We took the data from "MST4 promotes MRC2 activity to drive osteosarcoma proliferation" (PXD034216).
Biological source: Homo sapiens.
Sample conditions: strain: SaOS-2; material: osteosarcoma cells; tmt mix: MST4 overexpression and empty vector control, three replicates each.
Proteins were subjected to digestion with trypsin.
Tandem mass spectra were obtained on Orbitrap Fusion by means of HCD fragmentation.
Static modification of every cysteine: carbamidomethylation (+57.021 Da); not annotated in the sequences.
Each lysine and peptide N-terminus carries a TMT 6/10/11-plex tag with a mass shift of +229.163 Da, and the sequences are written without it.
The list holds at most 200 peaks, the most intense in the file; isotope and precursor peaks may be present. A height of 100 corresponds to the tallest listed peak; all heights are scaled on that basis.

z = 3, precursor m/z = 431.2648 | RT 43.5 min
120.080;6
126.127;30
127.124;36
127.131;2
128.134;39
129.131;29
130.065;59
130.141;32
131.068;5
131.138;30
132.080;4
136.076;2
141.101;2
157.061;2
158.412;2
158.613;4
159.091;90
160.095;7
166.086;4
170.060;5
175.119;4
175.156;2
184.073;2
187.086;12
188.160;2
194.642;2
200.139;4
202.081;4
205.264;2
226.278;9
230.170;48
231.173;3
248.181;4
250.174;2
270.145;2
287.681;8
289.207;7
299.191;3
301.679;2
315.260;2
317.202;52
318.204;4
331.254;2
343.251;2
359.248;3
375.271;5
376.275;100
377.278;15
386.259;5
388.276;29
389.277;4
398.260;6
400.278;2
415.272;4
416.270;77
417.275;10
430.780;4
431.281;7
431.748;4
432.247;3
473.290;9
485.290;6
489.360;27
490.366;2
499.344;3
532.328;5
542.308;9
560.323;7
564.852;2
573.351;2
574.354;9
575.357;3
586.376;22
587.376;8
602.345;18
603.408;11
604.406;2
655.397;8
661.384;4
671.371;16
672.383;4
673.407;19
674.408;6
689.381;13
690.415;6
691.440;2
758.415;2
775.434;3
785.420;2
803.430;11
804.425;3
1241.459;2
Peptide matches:
* SVWSNLK (firm)
Bonds covered: 6 of 6
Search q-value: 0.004
Source protein: Small ribosomal subunit protein uS5m (MRPS5, P82675)
Taxon: Homo sapiens
Ions assigned: 126.127 tag reporter | 127.124 tag reporter | 127.131 tag reporter | 128.134 tag reporter | 129.131 tag reporter | 130.141 tag reporter | 131.138 tag reporter | 159.091 W immonium | 160.095 W immonium isotope | 184.073 int(SN-H2O) | 202.081 int(SN) | 230.170 cleaved tag | 231.173 cleaved tag isotope | 289.207 a1 | 317.202 b1 | 318.204 b1 isotope | 359.248 y1-NH3 | 376.275 y1 | 377.278 y1 isotope | 388.276 a2 | 389.277 a2 isotope | 398.260 b2-H2O | 416.270 b2 | 417.275 b2 isotope | 489.360 y2 | 490.366 y2 isotope | 574.354 a3 | 575.357 a3 isotope | 586.376 y3-NH3 | 587.376 y3-NH3 isotope | 602.345 b3 | 603.408 y3 | 604.406 y3 isotope | 661.384 a4 | 671.371 b4-H2O | 673.407 y4-NH3 | 674.408 y4-NH3 isotope | 689.381 b4 | 775.434 a5 | 785.420 b5-H2O | 803.430 b5